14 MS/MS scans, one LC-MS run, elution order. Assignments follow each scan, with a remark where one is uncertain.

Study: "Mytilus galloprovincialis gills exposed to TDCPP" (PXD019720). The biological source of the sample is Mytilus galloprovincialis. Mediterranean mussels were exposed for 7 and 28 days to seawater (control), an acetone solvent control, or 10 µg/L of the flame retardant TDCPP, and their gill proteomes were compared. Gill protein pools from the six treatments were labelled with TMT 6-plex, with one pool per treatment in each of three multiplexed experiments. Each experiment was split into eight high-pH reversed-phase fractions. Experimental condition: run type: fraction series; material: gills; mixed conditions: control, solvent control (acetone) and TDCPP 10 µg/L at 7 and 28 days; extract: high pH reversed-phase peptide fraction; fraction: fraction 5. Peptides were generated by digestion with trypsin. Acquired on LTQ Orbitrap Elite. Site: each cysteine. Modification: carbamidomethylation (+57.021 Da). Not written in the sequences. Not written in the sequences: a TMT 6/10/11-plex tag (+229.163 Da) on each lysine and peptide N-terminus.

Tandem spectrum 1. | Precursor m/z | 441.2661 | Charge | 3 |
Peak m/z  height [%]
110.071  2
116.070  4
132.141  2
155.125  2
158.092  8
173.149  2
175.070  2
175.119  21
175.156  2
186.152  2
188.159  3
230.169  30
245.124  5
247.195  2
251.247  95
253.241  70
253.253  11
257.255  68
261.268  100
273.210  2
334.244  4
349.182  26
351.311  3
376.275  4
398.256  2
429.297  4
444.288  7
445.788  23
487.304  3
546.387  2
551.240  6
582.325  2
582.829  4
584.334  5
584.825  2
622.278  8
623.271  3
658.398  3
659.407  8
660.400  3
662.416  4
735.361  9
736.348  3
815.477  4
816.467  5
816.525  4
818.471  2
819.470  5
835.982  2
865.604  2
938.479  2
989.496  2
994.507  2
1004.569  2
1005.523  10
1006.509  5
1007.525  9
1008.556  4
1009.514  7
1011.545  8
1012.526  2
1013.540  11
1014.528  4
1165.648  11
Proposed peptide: KIASDSSR
Probability correct: 90%
Explained intensity: 17%; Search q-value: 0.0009
Annotation: [(158.092, "y1-NH3"), (175.119, "y1"), (230.169, "whole tag"), (245.124, "y2-NH3"), (349.182, "y3"), (487.304, "b5(2+)"), (551.240, "y5"), (622.278, "y6"), (735.361, "y7")]

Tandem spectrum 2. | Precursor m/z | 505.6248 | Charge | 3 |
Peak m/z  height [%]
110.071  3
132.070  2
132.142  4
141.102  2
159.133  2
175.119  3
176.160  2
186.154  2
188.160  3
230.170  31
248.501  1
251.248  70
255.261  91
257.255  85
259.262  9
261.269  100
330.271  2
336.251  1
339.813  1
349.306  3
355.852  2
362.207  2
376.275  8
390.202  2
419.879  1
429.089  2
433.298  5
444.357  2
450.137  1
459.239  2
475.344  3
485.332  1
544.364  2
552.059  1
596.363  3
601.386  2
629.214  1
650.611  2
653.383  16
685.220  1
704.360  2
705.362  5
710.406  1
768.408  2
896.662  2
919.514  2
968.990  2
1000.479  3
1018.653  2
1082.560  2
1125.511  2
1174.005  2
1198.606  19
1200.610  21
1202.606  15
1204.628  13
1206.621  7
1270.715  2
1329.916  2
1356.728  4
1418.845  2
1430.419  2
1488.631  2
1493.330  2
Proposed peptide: CKDGYGK
Probability correct: 90%
Explained intensity: 12%; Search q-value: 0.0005; Source protein: Uncharacterized protein (MGAL_10B001637, A0A8B6CB58); Location: 70-76
Annotation: [(230.170, "whole tag"), (362.207, "a1"), (376.275, "y1"), (390.202, "b1"), (433.298, "y2"), (596.363, "y3"), (653.383, "y4"), (768.408, "y5"), (919.514, "b4"), (1082.560, "b5")]

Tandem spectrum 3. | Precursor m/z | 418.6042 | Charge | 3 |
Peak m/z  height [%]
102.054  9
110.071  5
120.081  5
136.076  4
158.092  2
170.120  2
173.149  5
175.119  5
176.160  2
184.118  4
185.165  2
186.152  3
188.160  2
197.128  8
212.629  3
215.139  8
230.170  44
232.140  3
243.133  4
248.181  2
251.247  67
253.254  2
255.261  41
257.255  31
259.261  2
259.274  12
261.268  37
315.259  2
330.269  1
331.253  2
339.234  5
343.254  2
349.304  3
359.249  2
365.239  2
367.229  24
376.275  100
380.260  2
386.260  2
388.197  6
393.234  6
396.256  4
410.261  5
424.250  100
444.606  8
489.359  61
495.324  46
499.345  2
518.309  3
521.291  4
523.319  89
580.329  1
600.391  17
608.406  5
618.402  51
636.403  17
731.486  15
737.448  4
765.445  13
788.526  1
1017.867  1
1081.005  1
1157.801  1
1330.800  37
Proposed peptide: HGVLEIK
Probability correct: 99%
Explained intensity: 66%; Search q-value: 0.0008; Source protein: CARD domain-containing protein (MGAL_10B048292, A0A8B6CSE0); Location: 119-125
Annotation: [(102.054, "E immonium"), (110.071, "H immonium"), (184.118, "b1(2+)"), (212.629, "b2(2+)"), (215.139, "int LE-CO"), (230.170, "whole tag"), (243.133, "int LE"), (339.234, "a1"), (359.249, "y1-NH3"), (367.229, "b1"), (376.275, "y1"), (396.256, "a2"), (424.250, "b2"), (489.359, "y2"), (495.324, "a3"), (523.319, "b3"), (600.391, "y3-H2O"), (608.406, "a4"), (618.402, "y3"), (636.403, "b4"), (731.486, "y4"), (737.448, "a5"), (765.445, "b5")]

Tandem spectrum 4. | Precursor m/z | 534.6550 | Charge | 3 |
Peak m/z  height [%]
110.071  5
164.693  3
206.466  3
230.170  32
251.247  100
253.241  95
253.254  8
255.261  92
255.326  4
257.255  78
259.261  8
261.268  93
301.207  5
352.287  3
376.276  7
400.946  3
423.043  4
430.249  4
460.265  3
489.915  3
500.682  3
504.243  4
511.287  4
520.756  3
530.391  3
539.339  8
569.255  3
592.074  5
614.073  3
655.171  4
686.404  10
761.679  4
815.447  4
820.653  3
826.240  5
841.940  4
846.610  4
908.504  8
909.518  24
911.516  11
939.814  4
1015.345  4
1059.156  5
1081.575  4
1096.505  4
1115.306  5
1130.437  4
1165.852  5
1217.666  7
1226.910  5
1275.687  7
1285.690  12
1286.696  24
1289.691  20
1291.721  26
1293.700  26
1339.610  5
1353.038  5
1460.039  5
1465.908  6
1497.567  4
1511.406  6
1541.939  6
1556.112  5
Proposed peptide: AEKEFYK
Probability correct: 90%
Explained intensity: 8%; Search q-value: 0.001; Source protein: Dynein intermediate chain 2, axonemal (MGAL_10B003073, A0A8B6HJV7); Location: 551-557
Annotation: [(230.170, "whole tag"), (301.207, "b1"), (376.276, "y1"), (430.249, "b2"), (539.339, "y2"), (686.404, "y3"), (815.447, "y4")]

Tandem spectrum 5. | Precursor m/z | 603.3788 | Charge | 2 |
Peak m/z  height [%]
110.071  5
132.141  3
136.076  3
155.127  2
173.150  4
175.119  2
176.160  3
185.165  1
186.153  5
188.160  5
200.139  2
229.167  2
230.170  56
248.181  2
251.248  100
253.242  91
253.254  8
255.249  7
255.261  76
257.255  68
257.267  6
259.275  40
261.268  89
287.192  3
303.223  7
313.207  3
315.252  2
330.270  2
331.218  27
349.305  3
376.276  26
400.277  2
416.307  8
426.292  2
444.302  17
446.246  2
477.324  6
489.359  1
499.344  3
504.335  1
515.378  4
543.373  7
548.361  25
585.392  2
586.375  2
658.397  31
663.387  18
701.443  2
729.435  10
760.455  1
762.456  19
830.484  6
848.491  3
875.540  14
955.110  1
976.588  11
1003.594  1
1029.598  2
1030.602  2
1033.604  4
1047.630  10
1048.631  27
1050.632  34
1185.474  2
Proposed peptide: TIVDATK
Probability correct: 99%
Explained intensity: 30%; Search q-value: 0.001; Source protein: Dynein heavy chain, axonemal (MGAL_10B085544, A0A8B6FT09); Location: 572-578
Annotation: [(230.170, "whole tag"), (303.223, "a1"), (331.218, "b1"), (376.276, "y1"), (416.307, "a2"), (426.292, "b2-H2O"), (444.302, "b2"), (477.324, "y2"), (515.378, "a3"), (543.373, "b3"), (548.361, "y3"), (658.397, "b4"), (663.387, "y4"), (701.443, "a5"), (729.435, "b5"), (762.456, "y5"), (830.484, "b6"), (875.540, "y6")]

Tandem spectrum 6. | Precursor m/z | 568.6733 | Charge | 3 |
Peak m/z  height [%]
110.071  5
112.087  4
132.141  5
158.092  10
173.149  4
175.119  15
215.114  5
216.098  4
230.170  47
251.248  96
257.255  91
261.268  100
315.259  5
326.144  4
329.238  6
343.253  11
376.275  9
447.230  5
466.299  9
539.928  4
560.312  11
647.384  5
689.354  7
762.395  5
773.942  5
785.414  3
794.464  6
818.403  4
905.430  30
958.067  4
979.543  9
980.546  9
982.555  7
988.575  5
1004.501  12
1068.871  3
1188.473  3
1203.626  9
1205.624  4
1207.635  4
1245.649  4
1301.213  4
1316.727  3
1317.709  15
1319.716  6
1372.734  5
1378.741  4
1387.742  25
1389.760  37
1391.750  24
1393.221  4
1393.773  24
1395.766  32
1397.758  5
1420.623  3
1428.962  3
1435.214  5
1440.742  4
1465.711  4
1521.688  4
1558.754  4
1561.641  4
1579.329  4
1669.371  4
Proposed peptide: LKVSEELSQGR
Probability correct: 90%
Explained intensity: 20%; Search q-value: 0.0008
Annotation: [(112.087, "R-NH3 immonium"), (158.092, "y1-NH3"), (175.119, "y1"), (215.114, "y2-NH3"), (230.170, "whole tag"), (315.259, "a1"), (343.253, "b1"), (447.230, "y4"), (560.312, "y5"), (689.354, "y6"), (818.403, "y7"), (905.430, "y8"), (1004.501, "y9")]

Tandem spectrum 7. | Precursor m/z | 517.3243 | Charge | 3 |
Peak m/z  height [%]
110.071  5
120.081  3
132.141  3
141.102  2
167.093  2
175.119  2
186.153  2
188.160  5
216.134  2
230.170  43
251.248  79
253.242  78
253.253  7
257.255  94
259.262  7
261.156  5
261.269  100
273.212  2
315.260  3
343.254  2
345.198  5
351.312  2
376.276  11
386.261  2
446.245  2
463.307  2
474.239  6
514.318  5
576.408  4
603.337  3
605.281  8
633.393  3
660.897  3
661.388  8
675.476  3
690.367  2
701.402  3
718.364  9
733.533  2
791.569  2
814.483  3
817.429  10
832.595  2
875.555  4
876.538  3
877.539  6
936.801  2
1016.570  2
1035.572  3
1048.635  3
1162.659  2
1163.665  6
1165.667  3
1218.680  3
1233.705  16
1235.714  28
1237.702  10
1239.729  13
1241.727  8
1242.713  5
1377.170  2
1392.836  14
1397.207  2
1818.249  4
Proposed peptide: DEMLVKK
Probability correct: 90%
Explained intensity: 15%; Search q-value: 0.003
Annotation: [(230.170, "whole tag"), (345.198, "b1"), (376.276, "y1"), (446.245, "a2"), (474.239, "b2"), (605.281, "b3"), (690.367, "a4"), (718.364, "b4"), (733.533, "y2"), (817.429, "b5"), (832.595, "y3")]

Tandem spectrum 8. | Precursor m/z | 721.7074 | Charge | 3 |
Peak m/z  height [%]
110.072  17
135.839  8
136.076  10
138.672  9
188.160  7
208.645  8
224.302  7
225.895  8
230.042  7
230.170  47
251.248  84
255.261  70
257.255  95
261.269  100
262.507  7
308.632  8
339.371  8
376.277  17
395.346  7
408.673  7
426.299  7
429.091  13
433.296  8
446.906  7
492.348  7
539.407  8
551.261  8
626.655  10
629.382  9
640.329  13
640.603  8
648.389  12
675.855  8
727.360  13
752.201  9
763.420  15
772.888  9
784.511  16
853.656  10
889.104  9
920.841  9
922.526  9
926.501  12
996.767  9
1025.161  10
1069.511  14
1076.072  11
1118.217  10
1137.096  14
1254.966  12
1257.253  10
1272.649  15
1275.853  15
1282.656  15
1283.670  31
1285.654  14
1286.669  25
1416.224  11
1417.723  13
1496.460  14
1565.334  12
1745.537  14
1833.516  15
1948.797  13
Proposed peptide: GHTDSVQDIAFDNTGK
Probability correct: 90%
Explained intensity: 15%; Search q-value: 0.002; Source protein: Lissencephaly-1 homolog (MGAL_10B066324, A0A8B6GU85); Location: 146-161
Annotation: [(110.072, "H immonium"), (230.170, "whole tag"), (376.277, "y1"), (433.296, "y2"), (640.329, "b4"), (648.389, "y4"), (727.360, "b5"), (763.420, "y5"), (1069.511, "b8")]

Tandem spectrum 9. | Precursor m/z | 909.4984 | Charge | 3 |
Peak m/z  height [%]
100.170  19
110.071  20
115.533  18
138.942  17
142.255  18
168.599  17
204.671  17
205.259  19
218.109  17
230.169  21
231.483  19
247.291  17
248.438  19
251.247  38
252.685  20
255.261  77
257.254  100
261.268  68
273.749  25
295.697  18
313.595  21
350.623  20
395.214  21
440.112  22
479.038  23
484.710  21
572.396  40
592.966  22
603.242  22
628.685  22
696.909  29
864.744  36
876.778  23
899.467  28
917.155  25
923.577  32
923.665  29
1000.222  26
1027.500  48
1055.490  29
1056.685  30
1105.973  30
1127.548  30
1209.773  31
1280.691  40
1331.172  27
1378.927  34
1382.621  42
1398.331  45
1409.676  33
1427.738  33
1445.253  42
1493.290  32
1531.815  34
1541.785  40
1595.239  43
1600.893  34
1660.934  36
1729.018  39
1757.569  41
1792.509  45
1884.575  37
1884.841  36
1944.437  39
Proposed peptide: AHLMSEEVPADWDSKPVK
Probability correct: 60%
Runners-up: none of these (prob. 40%)
Annotation: [(110.071, "H immonium"), (230.169, "whole tag"), (572.396, "y3"), (1027.500, "b7"), (1409.676, "b11"), (1600.893, "y10")]

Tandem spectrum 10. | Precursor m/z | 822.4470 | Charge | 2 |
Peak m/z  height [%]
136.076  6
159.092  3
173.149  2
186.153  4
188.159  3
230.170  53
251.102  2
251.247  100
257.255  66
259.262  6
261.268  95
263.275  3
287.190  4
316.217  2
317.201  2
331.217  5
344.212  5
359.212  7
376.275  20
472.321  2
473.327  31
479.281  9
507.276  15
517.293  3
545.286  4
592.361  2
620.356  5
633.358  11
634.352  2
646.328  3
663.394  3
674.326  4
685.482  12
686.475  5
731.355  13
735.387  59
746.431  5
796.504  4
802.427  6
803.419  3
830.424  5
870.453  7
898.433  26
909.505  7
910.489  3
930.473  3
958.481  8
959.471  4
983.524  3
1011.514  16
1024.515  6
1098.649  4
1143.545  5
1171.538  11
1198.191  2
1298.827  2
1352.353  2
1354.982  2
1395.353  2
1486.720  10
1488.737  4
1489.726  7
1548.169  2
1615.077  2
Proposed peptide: GGYIDYLCPK
Probability correct: 99%
Explained intensity: 31%; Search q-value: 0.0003; Source protein: Uncharacterized protein (MGAL_10B005902, A0A8B6GYD3); Location: 702-711
Annotation: [(136.076, "Y immonium"), (230.170, "whole tag"), (287.190, "b1"), (316.217, "a2"), (344.212, "b2"), (376.275, "y1"), (473.327, "y2"), (479.281, "a3"), (507.276, "b3"), (592.361, "a4"), (620.356, "b4"), (633.358, "y3"), (735.387, "b5"), (909.505, "y5")]

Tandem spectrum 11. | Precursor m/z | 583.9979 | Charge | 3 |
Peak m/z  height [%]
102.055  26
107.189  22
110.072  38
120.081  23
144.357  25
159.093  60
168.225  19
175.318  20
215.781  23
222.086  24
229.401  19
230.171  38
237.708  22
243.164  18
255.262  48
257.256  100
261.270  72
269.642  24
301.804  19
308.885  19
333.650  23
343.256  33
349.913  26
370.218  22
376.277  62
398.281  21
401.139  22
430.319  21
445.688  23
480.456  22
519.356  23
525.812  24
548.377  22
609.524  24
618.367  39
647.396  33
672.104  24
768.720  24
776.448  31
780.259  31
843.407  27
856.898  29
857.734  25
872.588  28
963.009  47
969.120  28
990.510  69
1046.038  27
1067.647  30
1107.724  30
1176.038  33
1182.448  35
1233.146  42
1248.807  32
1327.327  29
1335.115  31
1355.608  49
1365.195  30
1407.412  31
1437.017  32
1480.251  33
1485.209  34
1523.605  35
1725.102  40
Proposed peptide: LSSTWEGIEAAK
Probability correct: 90%
Explained intensity: 18%; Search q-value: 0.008; Source protein: Transaldolase (MGAL_10B014335, A0A8B6FQW6); Location: 142-153
Annotation: [(102.055, "E immonium"), (159.093, "W immonium"), (230.171, "whole tag"), (343.256, "b1"), (376.277, "y1"), (618.367, "b4"), (647.396, "y4"), (990.510, "b7")]

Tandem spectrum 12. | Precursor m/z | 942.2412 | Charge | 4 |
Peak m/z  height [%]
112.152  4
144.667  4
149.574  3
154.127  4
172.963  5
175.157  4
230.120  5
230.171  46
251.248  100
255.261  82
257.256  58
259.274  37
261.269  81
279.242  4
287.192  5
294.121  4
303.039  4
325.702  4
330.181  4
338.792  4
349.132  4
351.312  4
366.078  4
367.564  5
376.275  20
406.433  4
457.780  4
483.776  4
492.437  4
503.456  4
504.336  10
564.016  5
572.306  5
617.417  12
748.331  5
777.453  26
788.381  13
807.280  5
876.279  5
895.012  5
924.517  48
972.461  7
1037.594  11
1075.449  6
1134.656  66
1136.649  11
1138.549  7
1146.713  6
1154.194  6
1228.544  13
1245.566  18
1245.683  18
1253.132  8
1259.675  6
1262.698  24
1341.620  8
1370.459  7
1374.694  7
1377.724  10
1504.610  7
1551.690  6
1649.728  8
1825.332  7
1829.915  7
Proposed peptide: GPGMTDRGEDLVSEETAGKDQPLFCLQK
Probability correct: 90%
Explained intensity: 39%; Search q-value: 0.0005
Annotation: [(230.171, "whole tag"), (287.192, "b1"), (376.275, "y1"), (504.336, "y2"), (572.306, "b4"), (617.417, "y3"), (777.453, "y4"), (788.381, "b6"), (924.517, "y5"), (1037.594, "y6"), (1134.656, "y7"), (1228.544, "b10-NH3"), (1245.566, "b10"), (1245.683, "y8-NH3"), (1262.698, "y8"), (1341.620, "b11-NH3"), (1374.694, "y20-NH3(2+)"), (1377.724, "y9")]

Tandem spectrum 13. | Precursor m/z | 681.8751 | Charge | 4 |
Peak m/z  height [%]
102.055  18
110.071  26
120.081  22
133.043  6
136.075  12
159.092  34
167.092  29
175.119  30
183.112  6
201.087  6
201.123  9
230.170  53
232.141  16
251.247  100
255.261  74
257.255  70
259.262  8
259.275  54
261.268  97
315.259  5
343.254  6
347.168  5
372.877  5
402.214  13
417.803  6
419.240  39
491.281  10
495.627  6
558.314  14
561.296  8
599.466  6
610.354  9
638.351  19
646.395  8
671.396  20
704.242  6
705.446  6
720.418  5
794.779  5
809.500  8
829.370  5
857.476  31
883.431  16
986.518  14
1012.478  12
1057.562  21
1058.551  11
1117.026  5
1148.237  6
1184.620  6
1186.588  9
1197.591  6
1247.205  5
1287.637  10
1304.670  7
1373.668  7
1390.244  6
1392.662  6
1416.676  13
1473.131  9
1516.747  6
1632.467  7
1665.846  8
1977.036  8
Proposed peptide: LKEYAEVETEAEWIRPFR
Probability correct: 90%
Explained intensity: 31%; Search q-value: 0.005; Source protein: ABC-type glutathione-S-conjugate transporter (MGAL_10B069087, A0A8B6BQI9); Location: 1290-1307
Annotation: [(102.055, "E immonium"), (120.081, "F immonium"), (136.075, "Y immonium"), (159.092, "W immonium"), (175.119, "y1"), (230.170, "whole tag"), (315.259, "a1"), (343.254, "b1"), (402.214, "y3-NH3"), (419.240, "y3"), (558.314, "y4-NH3"), (671.396, "y5-NH3"), (857.476, "y6-NH3"), (986.518, "y7-NH3"), (1057.562, "y8-NH3"), (1287.637, "y10-NH3"), (1304.670, "y10")]

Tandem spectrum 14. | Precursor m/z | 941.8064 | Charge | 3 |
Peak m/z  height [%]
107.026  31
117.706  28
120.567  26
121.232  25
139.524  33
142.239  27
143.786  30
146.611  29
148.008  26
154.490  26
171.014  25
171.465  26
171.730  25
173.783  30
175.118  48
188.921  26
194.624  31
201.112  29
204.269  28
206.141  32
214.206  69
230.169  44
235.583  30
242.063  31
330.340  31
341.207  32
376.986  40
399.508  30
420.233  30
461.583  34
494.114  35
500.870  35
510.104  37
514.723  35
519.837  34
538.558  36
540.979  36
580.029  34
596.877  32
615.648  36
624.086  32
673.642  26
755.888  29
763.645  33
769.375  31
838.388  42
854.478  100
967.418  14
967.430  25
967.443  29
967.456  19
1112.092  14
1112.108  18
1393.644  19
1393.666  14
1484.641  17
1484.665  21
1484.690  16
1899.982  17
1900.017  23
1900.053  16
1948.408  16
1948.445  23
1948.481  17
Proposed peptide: YCLGDEVTMADLCLVPQVGNAIR
Probability correct: 60%
Runners-up: none of these (prob. 40%)
Annotation: [(175.118, "y1"), (230.169, "whole tag"), (838.388, "b5"), (854.478, "y8"), (967.443, "b6"), (1484.665, "b11")]